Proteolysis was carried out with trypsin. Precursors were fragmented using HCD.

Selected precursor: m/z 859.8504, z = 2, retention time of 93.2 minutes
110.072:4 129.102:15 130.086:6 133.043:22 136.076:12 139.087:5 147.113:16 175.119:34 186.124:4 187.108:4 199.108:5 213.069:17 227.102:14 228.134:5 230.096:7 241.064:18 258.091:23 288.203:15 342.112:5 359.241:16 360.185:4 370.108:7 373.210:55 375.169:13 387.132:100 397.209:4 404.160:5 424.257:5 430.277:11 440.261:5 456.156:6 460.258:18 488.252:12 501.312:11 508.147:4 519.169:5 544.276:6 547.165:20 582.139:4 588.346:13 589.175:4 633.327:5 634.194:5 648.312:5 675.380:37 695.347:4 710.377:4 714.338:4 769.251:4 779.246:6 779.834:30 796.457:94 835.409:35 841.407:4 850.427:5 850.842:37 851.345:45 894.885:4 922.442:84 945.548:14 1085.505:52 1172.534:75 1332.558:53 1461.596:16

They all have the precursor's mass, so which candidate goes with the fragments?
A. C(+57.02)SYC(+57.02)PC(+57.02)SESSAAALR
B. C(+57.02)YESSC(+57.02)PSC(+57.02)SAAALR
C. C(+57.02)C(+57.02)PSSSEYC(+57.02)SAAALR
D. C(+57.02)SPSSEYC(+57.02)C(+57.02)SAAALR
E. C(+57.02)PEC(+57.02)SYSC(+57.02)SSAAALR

E fits best.

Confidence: almost certain, 99%
Peak identities:
y1	175.12
y2	288.20
y3	359.24
y4	430.28
y5	501.31
y6	588.35
y7	675.38
y8	835.41
y9	922.44
y10	1085.51
y11	1172.53
y12	1332.56
y13	1461.60
y14++	779.83
b2	258.09
b3	387.13
b4	547.17
b5	634.19
b6-H2O	779.25
a1	133.04
a2	230.10
a4	519.17
precursor-H2O++	850.84
precursor-NH3++	851.35
int PE-CO	199.11
int PE	227.10
Imm-Y	136.08